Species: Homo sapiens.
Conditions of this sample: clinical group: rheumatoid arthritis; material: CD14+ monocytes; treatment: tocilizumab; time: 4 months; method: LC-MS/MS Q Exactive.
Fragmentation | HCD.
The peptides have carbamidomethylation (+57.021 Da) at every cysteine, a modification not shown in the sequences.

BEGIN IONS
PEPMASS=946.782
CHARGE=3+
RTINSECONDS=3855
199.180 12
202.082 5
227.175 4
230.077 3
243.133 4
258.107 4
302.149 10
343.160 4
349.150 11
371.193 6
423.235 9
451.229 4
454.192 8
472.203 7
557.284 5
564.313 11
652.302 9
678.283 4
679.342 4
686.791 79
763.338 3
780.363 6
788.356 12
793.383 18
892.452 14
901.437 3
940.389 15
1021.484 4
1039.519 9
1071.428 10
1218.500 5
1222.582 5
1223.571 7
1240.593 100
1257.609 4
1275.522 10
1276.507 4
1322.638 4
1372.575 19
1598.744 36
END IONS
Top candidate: FGYKGSCFHRIIPGFMCQGGDFTR [0.90]
Mods: only the fixed ones
Calculated monoisotopic mass: 2837.2989 Da
Share of listed intensity explained: 48%
Bonds covered: 9 of 23
Protein: Peptidyl-prolyl cis-trans isomerase A (PPIA, P62937)
Species: Homo sapiens
Precursor neutral mass: 2837.324 Da
Peaks accounted for:
| m/z | ion |
|---|---|
| 423.24 | y3 |
| 652.30 | y6 |
| 780.36 | y7 |
| 940.39 | y8 |
| 1071.43 | y9 |
| 1218.50 | y10 |
| 1275.52 | y11 |
| 1372.58 | y12 |
| 686.79 | y12²⁺ |
| 1598.74 | y14 |
| 763.34 | y7-NH3 |
| 678.28 | y12-NH3²⁺ |
| 199.18 | int. II-CO |
| 227.18 | int. II |
| 230.08 | int. GGD |
| 302.15 | int. PGF |